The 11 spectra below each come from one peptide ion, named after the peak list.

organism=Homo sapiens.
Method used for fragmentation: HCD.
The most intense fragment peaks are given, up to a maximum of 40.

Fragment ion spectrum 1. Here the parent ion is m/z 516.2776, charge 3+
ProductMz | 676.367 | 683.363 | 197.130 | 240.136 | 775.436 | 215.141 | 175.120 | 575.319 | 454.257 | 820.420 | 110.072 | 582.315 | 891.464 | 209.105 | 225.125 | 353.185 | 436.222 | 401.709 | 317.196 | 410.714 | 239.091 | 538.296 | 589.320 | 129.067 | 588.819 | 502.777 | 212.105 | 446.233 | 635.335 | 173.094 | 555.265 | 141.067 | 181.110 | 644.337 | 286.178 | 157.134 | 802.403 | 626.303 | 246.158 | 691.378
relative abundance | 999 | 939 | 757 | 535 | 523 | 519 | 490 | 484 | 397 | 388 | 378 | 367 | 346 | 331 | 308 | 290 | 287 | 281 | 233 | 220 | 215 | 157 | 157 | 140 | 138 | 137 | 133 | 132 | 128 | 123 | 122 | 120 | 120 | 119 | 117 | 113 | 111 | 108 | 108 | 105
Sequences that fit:
1) ELQTALAHTQHAAR	99%
Backbone bonds with an ion: 11 of 13 | Residues the ladder does not order: E1-Q3
What each peak is: {"175.120": "y1", "246.158": "y2", "317.196": "y3", "454.257": "y4", "582.315": "y5", "683.363": "y6", "820.420": "y7", "410.714": "y7(2+)", "891.464": "y8", "446.233": "y8(2+)", "502.777": "y9(2+)", "538.296": "y10(2+)", "588.819": "y11(2+)", "401.709": "y7-H2O(2+)", "644.337": "y12-NH3(2+)", "225.125": "b2-H2O", "353.185": "b3-H2O", "215.141": "a2", "173.094": "internal-TA", "181.110": "internal-AH-CO", "209.105": "internal-AH", "286.178": "internal-TAL", "110.072": "Imm-H", "589.320": "y11(2+)+i"}

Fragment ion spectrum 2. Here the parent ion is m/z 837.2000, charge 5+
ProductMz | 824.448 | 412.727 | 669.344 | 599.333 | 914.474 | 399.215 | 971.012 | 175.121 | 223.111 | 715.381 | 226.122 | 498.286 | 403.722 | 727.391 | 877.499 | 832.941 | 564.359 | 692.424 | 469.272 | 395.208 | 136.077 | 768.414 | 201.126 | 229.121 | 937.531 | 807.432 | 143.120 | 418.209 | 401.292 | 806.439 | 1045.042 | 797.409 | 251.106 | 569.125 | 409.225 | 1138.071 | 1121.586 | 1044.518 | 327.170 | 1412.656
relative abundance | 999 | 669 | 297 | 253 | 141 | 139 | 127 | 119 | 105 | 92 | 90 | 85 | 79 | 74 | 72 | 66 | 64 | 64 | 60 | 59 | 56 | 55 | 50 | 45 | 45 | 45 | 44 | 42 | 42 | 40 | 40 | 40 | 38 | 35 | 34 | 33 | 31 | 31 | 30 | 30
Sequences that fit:
1) (pyro)-QPYFSRC(cam)NSIRVESGC(cam)WMLYERPNYQGQQYLLR	90%
Backbone bonds with an ion: 9 of 32 | Residues the ladder does not order: Q1-M18, R22-Q26, G27-Q28
What each peak is: {"175.121": "y1", "401.292": "y3", "564.359": "y4", "692.424": "y5", "877.499": "y7", "768.414": "y12(2+)", "832.941": "y13(2+)", "914.474": "y14(2+)", "971.012": "y15(2+)", "136.077": "Imm-Y"}

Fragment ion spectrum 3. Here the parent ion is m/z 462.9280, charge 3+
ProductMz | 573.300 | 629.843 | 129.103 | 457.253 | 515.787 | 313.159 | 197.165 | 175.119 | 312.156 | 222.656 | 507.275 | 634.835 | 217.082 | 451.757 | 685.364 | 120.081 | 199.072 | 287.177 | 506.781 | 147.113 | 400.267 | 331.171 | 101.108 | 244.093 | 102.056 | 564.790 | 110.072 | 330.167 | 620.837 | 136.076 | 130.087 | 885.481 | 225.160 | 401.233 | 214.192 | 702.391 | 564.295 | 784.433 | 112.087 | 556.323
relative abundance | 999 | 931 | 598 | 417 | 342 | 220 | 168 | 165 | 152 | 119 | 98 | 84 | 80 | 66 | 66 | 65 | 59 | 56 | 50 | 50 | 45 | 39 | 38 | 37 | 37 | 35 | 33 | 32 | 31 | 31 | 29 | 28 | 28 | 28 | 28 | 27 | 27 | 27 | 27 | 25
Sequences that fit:
1) KIDQTVEELRR	99%
Backbone bonds with an ion: 9 of 10 | Residues the ladder does not order: L9-R10
What each peak is: {"175.119": "y1", "222.656": "y3(2+)", "287.177": "y4(2+)", "702.391": "y5", "401.233": "y6(2+)", "451.757": "y7(2+)", "515.787": "y8(2+)", "573.300": "y9(2+)", "629.843": "y10(2+)", "556.323": "y4-NH3", "685.364": "y5-NH3", "784.433": "y6-NH3", "885.481": "y7-NH3", "506.781": "y8-H2O(2+)", "507.275": "y8-NH3(2+)", "564.295": "y9-H2O(2+)", "564.790": "y9-NH3(2+)", "620.837": "y10-H2O(2+)", "225.160": "b2-NH3", "101.108": "a1", "214.192": "a2", "457.253": "precursor-NH3(3+)", "244.093": "internal-DQ", "312.156": "internal-TVE-H2O", "330.167": "internal-TVE", "102.056": "Imm-E", "112.087": "Imm-R-NH3"}

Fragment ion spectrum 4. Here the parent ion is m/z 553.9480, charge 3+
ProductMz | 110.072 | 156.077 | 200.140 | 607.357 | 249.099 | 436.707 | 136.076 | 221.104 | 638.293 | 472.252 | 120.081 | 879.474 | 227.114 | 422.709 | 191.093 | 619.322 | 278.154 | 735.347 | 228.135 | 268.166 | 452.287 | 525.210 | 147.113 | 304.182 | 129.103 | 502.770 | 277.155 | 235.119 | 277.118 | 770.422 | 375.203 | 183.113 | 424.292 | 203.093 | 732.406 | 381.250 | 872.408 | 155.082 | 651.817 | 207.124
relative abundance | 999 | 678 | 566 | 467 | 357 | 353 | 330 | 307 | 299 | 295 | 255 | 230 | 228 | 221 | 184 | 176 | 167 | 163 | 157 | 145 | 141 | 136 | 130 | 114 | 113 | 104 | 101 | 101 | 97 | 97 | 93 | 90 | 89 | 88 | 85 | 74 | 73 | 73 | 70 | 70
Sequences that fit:
1) (ac)-SHFELPHYPGLLAH	90%
Backbone bonds with an ion: 5 of 13 | Residues the ladder does not order: S1-L5, P6-H7, P9-L12
What each peak is: {"156.077": "y1", "227.114": "y2", "607.357": "y6", "304.182": "y6(2+)", "770.422": "y7", "502.770": "y9(2+)", "249.099": "b2-H2O", "525.210": "b4-H2O", "638.293": "b5-H2O", "735.347": "b6-H2O", "872.408": "b7-H2O", "436.707": "b7-H2O(2+)", "651.817": "b11-H2O(2+)", "155.082": "internal-PG", "207.124": "internal-PH-CO", "235.119": "internal-PH", "268.166": "internal-PGL", "277.118": "internal-FE", "381.250": "internal-PGLL", "452.287": "internal-PGLLA", "110.072": "Imm-H", "120.081": "Imm-F", "136.076": "Imm-Y"}

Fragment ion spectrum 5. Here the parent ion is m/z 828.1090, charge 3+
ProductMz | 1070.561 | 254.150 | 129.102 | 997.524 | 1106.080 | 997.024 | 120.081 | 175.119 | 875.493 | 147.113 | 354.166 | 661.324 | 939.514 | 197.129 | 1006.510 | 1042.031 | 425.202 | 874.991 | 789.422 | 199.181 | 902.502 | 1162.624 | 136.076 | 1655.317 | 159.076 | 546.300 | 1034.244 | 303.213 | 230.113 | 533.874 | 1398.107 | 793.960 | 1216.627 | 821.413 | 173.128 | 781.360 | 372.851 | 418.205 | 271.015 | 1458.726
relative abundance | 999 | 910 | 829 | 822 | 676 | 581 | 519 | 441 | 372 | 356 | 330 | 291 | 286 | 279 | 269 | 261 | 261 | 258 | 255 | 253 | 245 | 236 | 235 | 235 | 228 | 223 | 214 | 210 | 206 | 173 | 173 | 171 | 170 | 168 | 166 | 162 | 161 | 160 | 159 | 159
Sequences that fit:
1) GTLAFDEYGRPFLIIKDQDRK	99%
Backbone bonds with an ion: 12 of 20 | Residues the ladder does not order: G1-T2, Y8-I14, Q18-D19
What each peak is: {"147.113": "y1", "303.213": "y2", "546.300": "y4", "661.324": "y5", "789.422": "y6", "902.502": "y7", "874.991": "y14(2+)", "939.514": "y15(2+)", "997.024": "y16(2+)", "1070.561": "y17(2+)", "1106.080": "y18(2+)", "1162.624": "y19(2+)", "159.076": "b2", "129.102": "y1-H2O", "254.150": "b3-H2O", "120.081": "Imm-F", "136.076": "Imm-Y", "875.493": "y14(2+)+i", "997.524": "y16(2+)+i"}

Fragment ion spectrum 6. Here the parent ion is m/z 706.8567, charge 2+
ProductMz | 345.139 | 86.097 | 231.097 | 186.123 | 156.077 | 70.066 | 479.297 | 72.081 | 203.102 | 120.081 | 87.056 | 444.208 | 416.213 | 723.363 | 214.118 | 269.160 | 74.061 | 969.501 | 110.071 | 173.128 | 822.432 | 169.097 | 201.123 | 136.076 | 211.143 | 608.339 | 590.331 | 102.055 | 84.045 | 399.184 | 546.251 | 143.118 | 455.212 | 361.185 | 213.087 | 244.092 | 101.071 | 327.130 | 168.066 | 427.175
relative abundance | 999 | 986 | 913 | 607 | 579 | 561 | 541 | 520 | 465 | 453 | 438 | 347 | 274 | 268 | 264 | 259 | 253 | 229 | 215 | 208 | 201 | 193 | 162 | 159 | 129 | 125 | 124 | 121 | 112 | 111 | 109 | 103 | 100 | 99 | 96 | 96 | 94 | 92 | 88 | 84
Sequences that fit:
1) TENVFVDEPLIH	99%
Backbone bonds with an ion: 9 of 11 | Residues the ladder does not order: T1-E2, P9-L10
What each peak is: {"156.077": "y1", "269.160": "y2", "479.297": "y4", "608.339": "y5", "723.363": "y6", "822.432": "y7", "969.501": "y8", "231.097": "b2", "345.139": "b3", "444.208": "b4", "590.331": "y5-H2O", "213.087": "b2-H2O", "327.130": "b3-H2O", "74.061": "a1", "203.102": "a2", "416.213": "a4", "186.123": "internal-NV-CO", "211.143": "internal-PL", "214.118": "internal-NV", "244.092": "internal-EN", "361.185": "internal-NVF", "455.212": "internal-DEPL", "70.066": "Imm-P", "72.081": "Imm-V", "84.045": "Imm-E-H2O", "86.097": "Imm-L/I", "87.056": "Imm-N", "102.055": "Imm-E", "110.071": "Imm-H", "120.081": "Imm-F"}

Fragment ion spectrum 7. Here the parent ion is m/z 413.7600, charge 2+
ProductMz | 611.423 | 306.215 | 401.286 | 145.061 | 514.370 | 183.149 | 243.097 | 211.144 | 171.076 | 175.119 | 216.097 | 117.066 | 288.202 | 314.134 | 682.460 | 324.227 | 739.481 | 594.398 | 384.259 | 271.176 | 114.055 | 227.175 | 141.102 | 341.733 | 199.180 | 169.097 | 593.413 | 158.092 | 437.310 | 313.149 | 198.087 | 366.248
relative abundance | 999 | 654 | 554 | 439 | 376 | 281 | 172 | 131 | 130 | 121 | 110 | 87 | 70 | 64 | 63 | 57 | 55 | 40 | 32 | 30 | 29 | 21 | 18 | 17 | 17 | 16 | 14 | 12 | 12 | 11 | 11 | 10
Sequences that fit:
1) SGAPILLR	99%
Backbone bonds with an ion: 7 of 7 | Residues the ladder does not order: none
What each peak is: {"175.119": "y1", "288.202": "y2", "401.286": "y3", "514.370": "y4", "611.423": "y5", "306.215": "y5(2+)", "682.460": "y6", "341.733": "y6(2+)", "739.481": "y7", "145.061": "b2", "216.097": "b3", "313.149": "b4", "158.092": "y1-NH3", "271.176": "y2-NH3", "384.259": "y3-NH3", "594.398": "y5-NH3", "198.087": "b3-H2O", "117.066": "a2", "141.102": "internal-AP-CO", "169.097": "internal-AP", "183.149": "internal-PI-CO", "199.180": "internal-IL-CO", "211.144": "internal-PI", "227.175": "internal-IL", "324.227": "internal-PIL", "437.310": "internal-PILL"}

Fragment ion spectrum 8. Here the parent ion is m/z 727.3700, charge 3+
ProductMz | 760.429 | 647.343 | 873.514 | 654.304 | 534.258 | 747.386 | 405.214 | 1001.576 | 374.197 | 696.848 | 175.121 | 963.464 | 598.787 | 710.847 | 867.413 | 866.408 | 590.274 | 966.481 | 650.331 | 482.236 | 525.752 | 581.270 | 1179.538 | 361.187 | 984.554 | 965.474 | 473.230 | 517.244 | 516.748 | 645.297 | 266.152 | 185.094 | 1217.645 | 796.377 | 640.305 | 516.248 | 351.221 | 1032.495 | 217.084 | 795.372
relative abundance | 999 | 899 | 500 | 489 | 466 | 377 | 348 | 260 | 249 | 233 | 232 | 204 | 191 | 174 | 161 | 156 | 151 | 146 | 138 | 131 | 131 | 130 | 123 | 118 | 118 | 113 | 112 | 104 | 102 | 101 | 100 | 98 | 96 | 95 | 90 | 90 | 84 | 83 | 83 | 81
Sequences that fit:
1) PPRSPPDSESEQLLLETER	99%
Backbone bonds with an ion: 11 of 18 | Residues the ladder does not order: P1-R3, S4-D7, S8-E9, T17-E18
What each peak is: {"175.121": "y1", "405.214": "y3", "534.258": "y4", "647.343": "y5", "760.429": "y6", "873.514": "y7", "1001.576": "y8", "1217.645": "y10", "351.221": "b3", "747.386": "b7", "374.197": "b7(2+)", "963.464": "b9", "482.236": "b9(2+)", "525.752": "b10(2+)", "1179.538": "b11", "590.274": "b11(2+)", "654.304": "b12(2+)", "710.847": "b13(2+)", "516.248": "y4-H2O", "984.554": "y8-NH3", "473.230": "b9-H2O(2+)", "1032.495": "b10-H2O", "516.748": "b10-H2O(2+)", "517.244": "b10-NH3(2+)", "581.270": "b11-H2O(2+)", "645.297": "b12-H2O(2+)", "185.094": "internal-SP", "217.084": "internal-SE", "650.331": "internal-PRSPPD"}

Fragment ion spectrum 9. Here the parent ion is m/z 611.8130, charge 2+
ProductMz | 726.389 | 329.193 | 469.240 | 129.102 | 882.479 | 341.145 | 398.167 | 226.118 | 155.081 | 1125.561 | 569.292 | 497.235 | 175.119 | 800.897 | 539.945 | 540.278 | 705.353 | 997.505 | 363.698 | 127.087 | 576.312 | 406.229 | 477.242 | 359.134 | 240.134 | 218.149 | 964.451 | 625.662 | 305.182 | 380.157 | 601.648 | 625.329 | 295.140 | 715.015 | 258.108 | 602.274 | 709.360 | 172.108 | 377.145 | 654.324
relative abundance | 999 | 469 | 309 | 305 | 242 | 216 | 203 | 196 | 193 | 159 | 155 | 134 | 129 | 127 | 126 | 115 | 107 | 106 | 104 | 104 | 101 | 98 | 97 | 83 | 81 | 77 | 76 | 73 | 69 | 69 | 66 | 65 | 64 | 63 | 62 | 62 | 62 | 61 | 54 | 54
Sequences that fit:
1) PGADGVPGKDGPR	99%
Backbone bonds with an ion: 8 of 12 | Residues the ladder does not order: P7-D10, G11-P12
What each peak is: {"175.119": "y1", "329.193": "y3", "726.389": "y7", "363.698": "y7(2+)", "882.479": "y9", "997.505": "y10", "1125.561": "y12", "155.081": "b2", "226.118": "b3", "341.145": "b4", "398.167": "b5", "497.235": "b6", "709.360": "y7-NH3", "380.157": "b5-H2O", "127.087": "a2", "469.240": "a6"}

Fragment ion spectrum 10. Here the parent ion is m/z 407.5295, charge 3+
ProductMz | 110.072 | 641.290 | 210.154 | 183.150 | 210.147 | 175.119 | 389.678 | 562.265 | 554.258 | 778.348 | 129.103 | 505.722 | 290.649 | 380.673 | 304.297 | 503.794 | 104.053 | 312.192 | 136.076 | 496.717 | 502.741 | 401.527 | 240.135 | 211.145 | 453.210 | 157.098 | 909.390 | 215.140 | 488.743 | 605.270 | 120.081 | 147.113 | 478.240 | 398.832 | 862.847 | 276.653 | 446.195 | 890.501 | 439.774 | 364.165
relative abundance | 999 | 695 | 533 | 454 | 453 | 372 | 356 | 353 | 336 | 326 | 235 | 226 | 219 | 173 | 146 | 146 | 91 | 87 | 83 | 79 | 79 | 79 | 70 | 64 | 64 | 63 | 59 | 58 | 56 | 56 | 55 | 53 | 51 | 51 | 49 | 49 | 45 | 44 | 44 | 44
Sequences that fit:
1) PLTMHSTYDR	99%
Backbone bonds with an ion: 8 of 9 | Residues the ladder does not order: Y8-D9
What each peak is: {"175.119": "y1", "453.210": "y3", "554.258": "y4", "641.290": "y5", "778.348": "y6", "389.678": "y6(2+)", "909.390": "y7", "505.722": "y8(2+)", "562.265": "y9(2+)", "211.145": "b2", "312.192": "b3", "290.649": "b5(2+)", "380.673": "y6-H2O(2+)", "446.195": "y7-H2O(2+)", "496.717": "y8-H2O(2+)", "183.150": "a2", "401.527": "precursor-H2O(3+)", "215.140": "internal-LT", "104.053": "Imm-M", "110.072": "Imm-H", "136.076": "Imm-Y"}

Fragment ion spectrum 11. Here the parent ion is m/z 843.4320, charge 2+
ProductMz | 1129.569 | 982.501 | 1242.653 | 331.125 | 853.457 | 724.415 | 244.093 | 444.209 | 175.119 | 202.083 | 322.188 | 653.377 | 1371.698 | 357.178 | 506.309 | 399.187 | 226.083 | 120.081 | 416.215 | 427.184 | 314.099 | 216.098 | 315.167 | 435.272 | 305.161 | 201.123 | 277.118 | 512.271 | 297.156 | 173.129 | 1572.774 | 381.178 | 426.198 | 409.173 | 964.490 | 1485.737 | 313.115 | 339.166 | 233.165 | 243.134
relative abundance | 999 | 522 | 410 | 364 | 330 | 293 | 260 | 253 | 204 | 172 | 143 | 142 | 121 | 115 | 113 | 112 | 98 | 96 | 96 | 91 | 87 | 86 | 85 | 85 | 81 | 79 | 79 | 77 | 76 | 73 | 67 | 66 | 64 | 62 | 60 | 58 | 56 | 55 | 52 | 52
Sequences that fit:
1) ISNELFEEAFAIFR	99%
Backbone bonds with an ion: 13 of 13 | Residues the ladder does not order: none
What each peak is: {"175.119": "y1", "322.188": "y2", "435.272": "y3", "506.309": "y4", "653.377": "y5", "724.415": "y6", "853.457": "y7", "982.501": "y8", "1129.569": "y9", "1242.653": "y10", "1371.698": "y11", "1485.737": "y12", "1572.774": "y13", "201.123": "b2", "315.167": "b3", "444.209": "b4", "305.161": "y2-NH3", "964.490": "y8-H2O", "297.156": "b3-H2O", "426.198": "b4-H2O", "427.184": "b4-NH3", "173.129": "a2", "416.215": "a4", "202.083": "internal-SN", "216.098": "internal-NE-CO", "226.083": "internal-NE-H2O", "243.134": "internal-EL", "244.093": "internal-NE", "277.118": "internal-FE", "313.115": "internal-SNE-H2O", "331.125": "internal-SNE", "339.166": "internal-NEL-H2O", "357.178": "internal-NEL", "120.081": "Imm-F"}